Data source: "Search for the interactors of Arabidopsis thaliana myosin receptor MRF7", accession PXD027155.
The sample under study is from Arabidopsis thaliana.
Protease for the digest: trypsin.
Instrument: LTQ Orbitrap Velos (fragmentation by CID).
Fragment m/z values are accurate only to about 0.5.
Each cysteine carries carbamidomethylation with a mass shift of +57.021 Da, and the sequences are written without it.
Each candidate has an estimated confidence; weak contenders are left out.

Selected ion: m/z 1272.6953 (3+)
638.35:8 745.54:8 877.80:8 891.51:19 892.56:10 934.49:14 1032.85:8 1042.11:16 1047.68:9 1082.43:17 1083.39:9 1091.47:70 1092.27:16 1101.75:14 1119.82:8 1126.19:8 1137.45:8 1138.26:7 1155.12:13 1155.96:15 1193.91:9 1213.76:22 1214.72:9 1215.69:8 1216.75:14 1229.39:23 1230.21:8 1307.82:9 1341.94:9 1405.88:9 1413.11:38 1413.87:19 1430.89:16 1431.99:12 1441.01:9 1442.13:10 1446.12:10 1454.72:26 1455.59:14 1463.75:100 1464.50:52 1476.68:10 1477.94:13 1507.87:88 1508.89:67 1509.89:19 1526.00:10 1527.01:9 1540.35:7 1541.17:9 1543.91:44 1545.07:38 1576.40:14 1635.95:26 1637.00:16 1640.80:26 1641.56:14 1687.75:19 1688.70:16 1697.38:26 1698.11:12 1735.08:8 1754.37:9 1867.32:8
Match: EVDVPVVGGHAGVTILPLLSQVKPPSSFTPQEIEYL (confidence 0.90)
PTMs: none; Precursor error: +6.4 ppm; Measured neutral mass: 3815.064 Da
Interpreted peaks: 1463.75 -> b29(2+) | 1507.87 -> y13 | 1091.47 -> b22(2+) | 1508.89 -> y13 iso1 | 1543.91 -> b16 | 1413.11 -> b28(2+) | 1545.07 -> b16 iso1 | 1697.38 -> b33(2+) | 1635.95 -> y14 | 1687.75 -> y32(2+) | 891.51 -> y7 | 1082.43 -> b22-H2O(2+) | 1430.89 -> b15 | 1637.00 -> y14 iso1 | 934.49 -> b19(2+) | 1216.75 -> b13 | 1155.12 -> b23(2+) | 1431.99 -> b15 iso1 | 1526.00 -> b16-H2O | 892.56 -> y7 iso1 | 1193.91 -> y21(2+) | 1527.01 -> b16-H2O iso1 | 1137.45 -> y20(2+) | 877.80 -> b18(2+) | 1032.85 -> b21-H2O(2+) | 1867.32 -> b19 | 1735.08 -> y15